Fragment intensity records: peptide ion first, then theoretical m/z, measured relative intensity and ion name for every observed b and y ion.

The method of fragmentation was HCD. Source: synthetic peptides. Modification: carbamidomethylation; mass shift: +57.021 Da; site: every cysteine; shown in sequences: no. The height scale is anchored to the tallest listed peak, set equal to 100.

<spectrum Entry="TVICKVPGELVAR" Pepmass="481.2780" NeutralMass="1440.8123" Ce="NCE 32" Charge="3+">
<mz_values>175.119 201.123 246.156 345.224 371.216 458.309 564.813 587.351 621.355 644.373 701.401 741.425 840.494 968.589</mz_values>
<intensity_values>11 23 3 7 9 9 11 6 7 13 4 100 23 11</intensity_values>
<ion>"y1" "b2" "y2" "y3" "y7^2" "y4" "y10^2" "y5" "y11^2" "y6" "b6" "y7" "y8" "y9"</ion>
</spectrum>

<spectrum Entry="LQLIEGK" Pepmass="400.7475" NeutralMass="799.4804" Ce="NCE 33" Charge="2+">
<mz_values>147.113 242.150 280.176 344.205 446.261 559.345 687.404</mz_values>
<intensity_values>11 74 3 3 14 100 22</intensity_values>
<ion>"y1" "b2" "y5^2" "y6^2" "y4" "y5" "y6"</ion>
</spectrum>

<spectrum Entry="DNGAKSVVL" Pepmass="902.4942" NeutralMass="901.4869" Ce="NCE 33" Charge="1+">
<mz_values>230.077 287.099 358.136 486.231 545.366 573.263 672.331 771.400</mz_values>
<intensity_values>21 100 58 19 26 83 71 31</intensity_values>
<ion>"b2" "b3" "b4" "b5" "y5" "b6" "b7" "b8"</ion>
</spectrum>

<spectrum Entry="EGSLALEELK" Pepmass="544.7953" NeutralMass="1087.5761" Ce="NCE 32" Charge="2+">
<mz_values>147.113 187.071 260.197 274.103 389.239 518.282 631.366 702.403 815.487 902.519 942.478 959.541</mz_values>
<intensity_values>48 10 47 12 11 46 85 100 14 9 7 7</intensity_values>
<ion>"y1" "b2" "y2" "b3" "y3" "y4" "y5" "y6" "y7" "y8" "b9" "y9"</ion>
</spectrum>

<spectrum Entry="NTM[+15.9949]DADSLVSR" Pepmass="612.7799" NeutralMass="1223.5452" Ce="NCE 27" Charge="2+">
<mz_values>175.119 216.098 262.151 361.219 363.133 474.303 478.160 505.235 549.197 555.758 561.336 664.224 676.362 747.400 751.256 862.427 864.340 963.409 1009.462 1110.510</mz_values>
<intensity_values>7 26 33 24 8 12 7 25 4 36 40 3 55 46 1 100 1 1 59 1</intensity_values>
<ion>"y1" "b2" "y2" "y3" "b3" "y4" "b4" "y9^2" "b5" "y10^2" "y5" "b6" "y6" "y7" "b7" "y8" "b8" "b9" "y9" "y10"</ion>
</spectrum>

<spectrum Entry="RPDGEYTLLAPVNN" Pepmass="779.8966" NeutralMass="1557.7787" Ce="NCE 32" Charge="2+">
<mz_values>133.061 247.104 254.161 346.172 369.188 410.185 443.225 466.727 514.262 523.269 555.252 558.788 607.314 819.363 932.447 1045.531 1116.568 1312.690</mz_values>
<intensity_values>11 32 18 5 18 2 64 3 13 7 4 4 3 9 28 38 100 8</intensity_values>
<ion>"y1" "y2" "b2" "y3" "b3" "b7^2" "y4" "b8^2" "y5" "b9^2" "b5" "b10^2" "b11^2" "b7" "b8" "b9" "b10" "b12"</ion>
</spectrum>

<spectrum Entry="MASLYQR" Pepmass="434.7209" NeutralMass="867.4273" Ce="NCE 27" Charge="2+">
<mz_values>175.119 203.085 290.117 290.166 303.178 333.682 466.241 579.325 666.357 737.394</mz_values>
<intensity_values>7 25 8 1 5 1 31 15 100 55</intensity_values>
<ion>"y1" "b2" "b3" "y4^2" "y2" "y5^2" "y3" "y4" "y5" "y6"</ion>
</spectrum>

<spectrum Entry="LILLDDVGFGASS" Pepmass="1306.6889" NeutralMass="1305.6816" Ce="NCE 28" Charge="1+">
<mz_values>193.082 227.175 264.119 321.140 340.259 453.344 468.209 525.230 568.370 624.299 683.397 739.326 782.466 839.487 854.353 967.437 986.556 1043.577 1080.521 1114.614 1201.646</mz_values>
<intensity_values>4 70 2 5 100 25 18 31 28 28 75 10 45 31 4 6 18 15 7 13 5</intensity_values>
<ion>"y2" "b2" "y3" "y4" "b3" "b4" "y5" "y6" "b5" "y7" "b6" "y8" "b7" "b8" "y9" "y10" "b9" "b10" "y11" "b11" "b12"</ion>
</spectrum>

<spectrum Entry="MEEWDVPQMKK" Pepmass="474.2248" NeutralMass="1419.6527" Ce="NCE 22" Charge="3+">
<mz_values>147.113 261.090 275.208 316.183 365.718 390.133 406.248 423.231 516.271 534.307 576.212 580.792 631.360 645.313 691.239 730.428 790.308 845.455 1031.534</mz_values>
<intensity_values>9 30 2 59 49 11 4 3 27 6 2 81 67 100 45 8 5 7 2</intensity_values>
<ion>"y1" "b2" "y2" "y5^2" "y6^2" "b3" "y3" "y7^2" "y8^2" "y4" "b4" "y9^2" "y5" "y10^2" "b5" "y6" "b6" "y7" "y8"</ion>
</spectrum>

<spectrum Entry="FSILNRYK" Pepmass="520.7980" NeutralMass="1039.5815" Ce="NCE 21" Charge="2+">
<mz_values>147.113 235.108 310.176 347.206 348.192 366.214 403.748 447.264 461.276 466.277 580.320 693.404 731.420 806.488 893.520 894.483</mz_values>
<intensity_values>20 48 11 5 23 3 100 77 10 8 68 90 11 47 20 20</intensity_values>
<ion>"y1" "b2" "y2" "y5^2" "b3" "b6^2" "y6^2" "y7^2" "b4" "y3" "y4" "y5" "b6" "y6" "y7" "b7"</ion>
</spectrum>

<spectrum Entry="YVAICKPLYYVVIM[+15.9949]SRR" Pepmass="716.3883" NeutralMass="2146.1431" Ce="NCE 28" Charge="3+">
<mz_values>175.119 263.139 334.176 685.862 706.890 735.386 735.397 770.937 850.952 907.494 943.013 992.547 1370.718</mz_values>
<intensity_values>15 42 35 4 61 5 5 31 94 39 100 6 4</intensity_values>
<ion>"y1" "b2" "b3" "b11^2" "y11^2" "b6" "b12^2" "y12^2" "y13^2" "y14^2" "y15^2" "y16^2" "b11"</ion>
</spectrum>

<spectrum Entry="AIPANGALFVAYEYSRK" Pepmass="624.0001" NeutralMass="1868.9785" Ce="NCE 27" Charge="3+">
<mz_values>147.113 185.128 277.158 282.181 341.680 390.246 423.211 458.730 508.264 524.283 553.309 581.798 638.340 673.859 682.352 702.370 759.391 794.910 843.436 845.415 862.444 916.452 1015.521 1162.589 1275.673 1403.732</mz_values>
<intensity_values>3 10 1 1 1 2 3 4 2 4 5 2 3 2 6 7 30 17 100 10 1 11 5 4 2 1</intensity_values>
<ion>"y1" "b2" "y4^2" "b3" "y5^2" "y3" "y6^2" "y7^2" "y8^2" "b6" "y4" "y9^2" "y10^2" "y11^2" "y5" "y12^2" "y13^2" "y14^2" "y15^2" "y6" "b16^2" "y7" "y8" "y9" "y10" "y12"</ion>
</spectrum>

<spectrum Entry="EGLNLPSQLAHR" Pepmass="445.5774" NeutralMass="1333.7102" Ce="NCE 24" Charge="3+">
<mz_values>156.593 175.119 187.071 192.111 248.653 300.155 312.178 312.682 356.198 383.215 404.725 414.198 461.267 496.299 518.288 527.282 574.830 603.341 624.358 711.390 808.442</mz_values>
<intensity_values>1 3 3 1 1 1 3 1 7 8 100 1 27 8 14 1 3 3 4 7 10</intensity_values>
<ion>"y2^2" "y1" "b2" "y3^2" "y4^2" "b3" "y2" "y5^2" "y6^2" "y3" "y7^2" "b4" "y8^2" "y4" "y9^2" "b5" "y10^2" "y11^2" "y5" "y6" "y7"</ion>
</spectrum>